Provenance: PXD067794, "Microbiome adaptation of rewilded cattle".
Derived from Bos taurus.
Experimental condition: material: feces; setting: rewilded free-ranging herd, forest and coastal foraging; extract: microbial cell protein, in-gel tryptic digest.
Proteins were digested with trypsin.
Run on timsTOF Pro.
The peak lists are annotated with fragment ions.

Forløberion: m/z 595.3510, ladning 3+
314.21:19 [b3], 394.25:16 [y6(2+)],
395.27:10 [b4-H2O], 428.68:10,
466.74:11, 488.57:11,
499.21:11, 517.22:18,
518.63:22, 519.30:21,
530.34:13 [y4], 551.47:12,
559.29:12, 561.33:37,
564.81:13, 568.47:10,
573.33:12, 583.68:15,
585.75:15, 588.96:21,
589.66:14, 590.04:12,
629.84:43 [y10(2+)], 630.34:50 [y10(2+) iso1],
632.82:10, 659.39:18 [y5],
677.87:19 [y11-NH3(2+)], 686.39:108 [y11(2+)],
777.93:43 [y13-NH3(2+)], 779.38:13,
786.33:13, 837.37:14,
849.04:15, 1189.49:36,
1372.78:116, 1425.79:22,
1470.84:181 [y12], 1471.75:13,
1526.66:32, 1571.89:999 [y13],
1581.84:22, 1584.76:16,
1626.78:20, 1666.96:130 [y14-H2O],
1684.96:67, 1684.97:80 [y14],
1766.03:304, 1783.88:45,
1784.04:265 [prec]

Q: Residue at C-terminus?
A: Lysine [K].

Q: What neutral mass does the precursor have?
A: 1783.031 Da, the result of (m/z minus 1.00728) times 3.

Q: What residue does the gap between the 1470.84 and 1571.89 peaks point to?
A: A difference of 101.05 is observed; it matches threonine (T), residue mass 101.05.

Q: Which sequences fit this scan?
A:
1. VLTVINQTQKENLRK [0.99]

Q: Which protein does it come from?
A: Large ribosomal subunit protein uL29 (RPL35, Q3MHM7), residues 57 to 71.

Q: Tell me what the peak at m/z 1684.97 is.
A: It is y14 at m/z 1684.97: the last 14 residues (LTVINQTQKENLRK), charge 1+.

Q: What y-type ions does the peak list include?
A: y4, y5, y6, y10, y11, y12, y13 and y14.